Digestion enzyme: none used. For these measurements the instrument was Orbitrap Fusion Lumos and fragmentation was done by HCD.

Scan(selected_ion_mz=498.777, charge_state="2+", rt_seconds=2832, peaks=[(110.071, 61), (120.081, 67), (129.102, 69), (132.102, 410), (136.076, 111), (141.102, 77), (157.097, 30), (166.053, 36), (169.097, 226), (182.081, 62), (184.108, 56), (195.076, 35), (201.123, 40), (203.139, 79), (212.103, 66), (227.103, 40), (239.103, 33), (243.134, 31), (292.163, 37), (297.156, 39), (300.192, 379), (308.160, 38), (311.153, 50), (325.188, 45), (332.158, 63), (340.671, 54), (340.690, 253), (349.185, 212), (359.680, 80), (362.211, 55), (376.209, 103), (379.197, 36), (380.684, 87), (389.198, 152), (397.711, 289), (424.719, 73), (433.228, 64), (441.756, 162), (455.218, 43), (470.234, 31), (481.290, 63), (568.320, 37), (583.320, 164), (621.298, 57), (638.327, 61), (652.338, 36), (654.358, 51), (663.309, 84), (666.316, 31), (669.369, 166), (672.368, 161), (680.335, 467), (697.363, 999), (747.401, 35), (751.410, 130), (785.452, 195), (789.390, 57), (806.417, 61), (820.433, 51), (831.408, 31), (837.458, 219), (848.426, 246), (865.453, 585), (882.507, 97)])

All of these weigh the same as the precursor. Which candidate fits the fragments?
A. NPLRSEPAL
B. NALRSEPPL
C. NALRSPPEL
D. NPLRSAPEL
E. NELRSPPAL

A fits best. In terms of matched b and y ions, the counts are 16 for A, 5 for B, 5 for C, 11 for D and 10 for E.

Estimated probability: 0.99
What each peak is:
132.10  y1
141.10  internal-PA-CO
169.10  internal-PA
184.11  a2
195.08  b2-NH3
203.14  y2
212.10  b2
227.10  internal-EP
300.19  y3
308.16  b3-NH3
325.19  b3
340.67  b6-NH3 2+
349.19  b6 2+
389.20  b7-NH3 2+
397.71  b7 2+
424.72  b8-NH3 2+
433.23  b8 2+
441.76  y8 2+
470.23  internal-RSEP
481.29  b4
568.32  b5
583.32  internal-PLRSE
654.36  y6-H2O
669.37  a6
672.37  y6
680.34  b6-NH3
697.36  b6
785.45  y7
837.46  a8
848.43  b8-NH3
865.45  b8
882.51  y8